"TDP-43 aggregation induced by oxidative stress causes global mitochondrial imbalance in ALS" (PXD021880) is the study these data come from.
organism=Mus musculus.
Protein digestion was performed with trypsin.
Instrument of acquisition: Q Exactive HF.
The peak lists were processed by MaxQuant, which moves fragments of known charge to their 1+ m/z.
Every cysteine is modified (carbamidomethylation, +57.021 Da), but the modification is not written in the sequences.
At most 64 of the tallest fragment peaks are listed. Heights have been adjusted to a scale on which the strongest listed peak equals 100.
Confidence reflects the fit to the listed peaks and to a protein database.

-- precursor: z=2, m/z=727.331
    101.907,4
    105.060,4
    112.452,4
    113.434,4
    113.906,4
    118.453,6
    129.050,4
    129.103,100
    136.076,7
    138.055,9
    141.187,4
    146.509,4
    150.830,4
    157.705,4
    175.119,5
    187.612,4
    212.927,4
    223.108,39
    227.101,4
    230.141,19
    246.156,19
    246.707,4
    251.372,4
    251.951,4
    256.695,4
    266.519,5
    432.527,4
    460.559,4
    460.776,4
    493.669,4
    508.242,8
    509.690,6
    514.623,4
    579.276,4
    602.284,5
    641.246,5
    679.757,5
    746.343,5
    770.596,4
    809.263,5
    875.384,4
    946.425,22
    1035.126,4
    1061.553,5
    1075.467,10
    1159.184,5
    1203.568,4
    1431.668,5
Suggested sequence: SYKEAEQENEAR (confident, 99%)
PTMs: none; Molecular formula: C59H92N18O25; Protein match: Formin-like protein 3 (Fmnl3, Q6ZPF4); Protein positions: 924-935; Taxon: Mus musculus; Precursor neutral mass: 1452.647 Da; Order not fixed by the main ion series: S1-Y2, Q7-E10
Peak identities: 223.108 -> a2+, 946.425 -> y8+, 246.156 -> y2+, 1075.467 -> y9+, 508.242 -> b4+, 136.076 -> imm Y, 602.284 -> y10++, 175.119 -> y1+, 746.343 -> y6+, 875.384 -> y7+, 579.276 -> b5+, 1203.568 -> y10+